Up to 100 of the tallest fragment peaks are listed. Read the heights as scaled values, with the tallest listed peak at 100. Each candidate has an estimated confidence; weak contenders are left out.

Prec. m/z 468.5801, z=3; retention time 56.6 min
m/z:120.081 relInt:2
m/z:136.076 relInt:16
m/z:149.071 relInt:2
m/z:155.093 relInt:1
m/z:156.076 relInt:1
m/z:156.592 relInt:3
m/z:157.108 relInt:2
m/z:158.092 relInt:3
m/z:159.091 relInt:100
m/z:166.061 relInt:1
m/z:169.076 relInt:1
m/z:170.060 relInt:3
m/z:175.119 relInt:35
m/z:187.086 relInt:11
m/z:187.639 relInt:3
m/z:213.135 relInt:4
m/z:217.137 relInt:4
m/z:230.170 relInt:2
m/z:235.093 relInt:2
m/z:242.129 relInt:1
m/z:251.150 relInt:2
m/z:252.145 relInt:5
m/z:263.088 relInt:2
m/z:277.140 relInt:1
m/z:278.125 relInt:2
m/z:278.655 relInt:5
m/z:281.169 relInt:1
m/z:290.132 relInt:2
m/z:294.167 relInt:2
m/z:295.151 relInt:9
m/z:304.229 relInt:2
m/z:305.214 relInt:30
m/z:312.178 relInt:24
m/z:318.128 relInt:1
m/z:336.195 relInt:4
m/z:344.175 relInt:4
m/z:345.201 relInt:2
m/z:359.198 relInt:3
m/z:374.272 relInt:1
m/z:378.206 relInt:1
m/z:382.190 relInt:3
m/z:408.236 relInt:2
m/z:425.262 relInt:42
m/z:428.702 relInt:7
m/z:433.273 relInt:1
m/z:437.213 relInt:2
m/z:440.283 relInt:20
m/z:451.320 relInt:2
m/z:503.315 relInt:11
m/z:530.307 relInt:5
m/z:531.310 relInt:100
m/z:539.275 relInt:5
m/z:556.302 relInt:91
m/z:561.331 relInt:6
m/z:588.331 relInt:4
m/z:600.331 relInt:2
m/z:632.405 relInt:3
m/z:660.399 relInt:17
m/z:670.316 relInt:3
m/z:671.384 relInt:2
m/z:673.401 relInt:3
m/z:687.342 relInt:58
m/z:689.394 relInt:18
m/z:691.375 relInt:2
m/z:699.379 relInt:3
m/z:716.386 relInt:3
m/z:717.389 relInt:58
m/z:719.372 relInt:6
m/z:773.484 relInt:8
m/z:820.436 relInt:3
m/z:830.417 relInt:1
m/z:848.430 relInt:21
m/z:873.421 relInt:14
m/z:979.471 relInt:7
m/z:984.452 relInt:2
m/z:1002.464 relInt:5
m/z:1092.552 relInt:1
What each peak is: y1 (175.119), y2 (312.178), y2^2 (156.592), y3 (425.262), y3^2 (213.135), y4 (556.302), y4^2 (278.655), y5 (687.342), y5^2 (344.175), y6 (873.421), y6^2 (437.213), y7 (1002.464), b2 (531.310), b3 (717.389), b4 (848.430), b5 (979.471), b6 (1092.552), y1-H2O (157.108), y1-NH3 (158.092), y2-H2O (294.167), y2-NH3 (295.151), y3-NH3 (408.236), y4-NH3 (539.275), y5-NH3 (670.316), y6-NH3^2 (428.702), y7-H2O (984.452), b3-H2O (699.379), b4-H2O (830.417), a1 (374.272), a2 (503.315), a3 (689.394), a4 (820.436), internal MM-CO (235.093), internal IH (251.150), internal MM (263.088), internal WM-CO (290.132), internal WM (318.128), internal MIH (382.190), imm(W) (159.091), tag ion (305.214)
Candidate: (+304.21)-PEWMMIHR
Assignment confidence: 0.99
Precursor error: +0.7 ppm
Share of listed intensity explained: 82%
Bonds covered: 7 of 7
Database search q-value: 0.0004
Taxon: Mus musculus
Measured neutral mass: 1402.718 Da
Residues the ladder does not order: none

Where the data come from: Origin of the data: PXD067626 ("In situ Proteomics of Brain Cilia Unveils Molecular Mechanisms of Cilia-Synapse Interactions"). Sample organism: Mus musculus. Recorded for this sample: extract: streptavidin-enriched biotinylated proteins; fraction: fraction 9. The protein sample was treated with trypsin for digestion. Fragmented by HCD.